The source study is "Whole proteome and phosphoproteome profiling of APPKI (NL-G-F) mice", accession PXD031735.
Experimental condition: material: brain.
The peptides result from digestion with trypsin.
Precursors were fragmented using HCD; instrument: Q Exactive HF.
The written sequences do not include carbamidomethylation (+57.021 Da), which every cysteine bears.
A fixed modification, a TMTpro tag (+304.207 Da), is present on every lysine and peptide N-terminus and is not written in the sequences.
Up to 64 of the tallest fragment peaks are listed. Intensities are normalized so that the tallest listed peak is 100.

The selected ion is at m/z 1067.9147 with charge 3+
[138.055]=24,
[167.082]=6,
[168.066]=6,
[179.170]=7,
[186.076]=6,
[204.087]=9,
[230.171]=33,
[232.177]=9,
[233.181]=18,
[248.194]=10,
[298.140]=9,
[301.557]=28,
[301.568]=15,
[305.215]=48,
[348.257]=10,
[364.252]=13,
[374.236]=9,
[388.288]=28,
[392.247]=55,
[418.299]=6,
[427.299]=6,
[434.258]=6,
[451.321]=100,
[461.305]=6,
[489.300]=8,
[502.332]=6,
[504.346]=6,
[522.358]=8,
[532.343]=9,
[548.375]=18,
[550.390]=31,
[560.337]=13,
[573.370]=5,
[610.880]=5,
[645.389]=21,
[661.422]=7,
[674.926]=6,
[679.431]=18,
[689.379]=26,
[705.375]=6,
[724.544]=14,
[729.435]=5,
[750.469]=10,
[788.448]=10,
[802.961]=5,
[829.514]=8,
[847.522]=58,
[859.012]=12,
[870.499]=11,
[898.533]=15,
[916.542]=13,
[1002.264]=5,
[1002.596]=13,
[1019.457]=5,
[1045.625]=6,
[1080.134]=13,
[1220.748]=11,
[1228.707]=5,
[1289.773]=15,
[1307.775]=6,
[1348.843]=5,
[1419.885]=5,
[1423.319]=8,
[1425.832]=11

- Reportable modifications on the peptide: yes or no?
  Yes, the peptide bears phosphorylation on S7 and phosphorylation on S13.

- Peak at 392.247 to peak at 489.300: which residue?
  Between the peaks lies a gap of 97.053, matching proline (P), for which the residue mass is 97.053.

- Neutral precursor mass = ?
  With 1.00728 as the proton mass, (m/z − 1.00728) × 3 = 3200.722 Da.

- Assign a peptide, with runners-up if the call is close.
  SPAEVKS[Phospho]PAEAKS[Phospho]PAEVK (0.99)

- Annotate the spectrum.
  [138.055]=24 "unassigned",
[167.082]=6 "unassigned",
[168.066]=6 "unassigned",
[179.170]=7 "unassigned",
[186.076]=6 "unassigned",
[204.087]=9 "unassigned",
[230.171]=33 "unassigned",
[232.177]=9 "unassigned",
[233.181]=18 "unassigned",
[248.194]=10 "unassigned",
[298.140]=9 "int. PAE",
[301.557]=28 "unassigned",
[301.568]=15 "unassigned",
[305.215]=48 "intact tag",
[348.257]=10 "unassigned",
[364.252]=13 "a1",
[374.236]=9 "unassigned",
[388.288]=28 "unassigned",
[392.247]=55 "b1",
[418.299]=6 "unassigned",
[427.299]=6 "unassigned",
[434.258]=6 "unassigned",
[451.321]=100 "y1",
[461.305]=6 "a2",
[489.300]=8 "b2",
[502.332]=6 "unassigned",
[504.346]=6 "int. AK",
[522.358]=8 "unassigned",
[532.343]=9 "a3",
[548.375]=18 "unassigned",
[550.390]=31 "y2",
[560.337]=13 "b3",
[573.370]=5 "unassigned",
[610.880]=5 "b6(2+)",
[645.389]=21 "b7-H3PO4(2+)",
[661.422]=7 "y3-H2O",
[674.926]=6 "y7-H3PO4(2+)",
[679.431]=18 "y3",
[689.379]=26 "b4",
[705.375]=6 "unassigned",
[724.544]=14 "unassigned",
[729.435]=5 "b9-H3PO4(2+)",
[750.469]=10 "y4",
[788.448]=10 "b5",
[802.961]=5 "unassigned",
[829.514]=8 "y5-H2O",
[847.522]=58 "y5",
[859.012]=12 "y11-H3PO4(2+)",
[870.499]=11 "unassigned",
[898.533]=15 "unassigned",
[916.542]=13 "y6-H3PO4",
[1002.264]=5 "unassigned",
[1002.596]=13 "unassigned",
[1019.457]=5 "unassigned",
[1045.625]=6 "b12-H3PO4(2+)",
[1080.134]=13 "unassigned",
[1220.748]=11 "b6",
[1228.707]=5 "unassigned",
[1289.773]=15 "b7-H3PO4",
[1307.775]=6 "unassigned",
[1348.843]=5 "y7-H3PO4",
[1419.885]=5 "y8-H3PO4",
[1423.319]=8 "unassigned",
[1425.832]=11 "unassigned"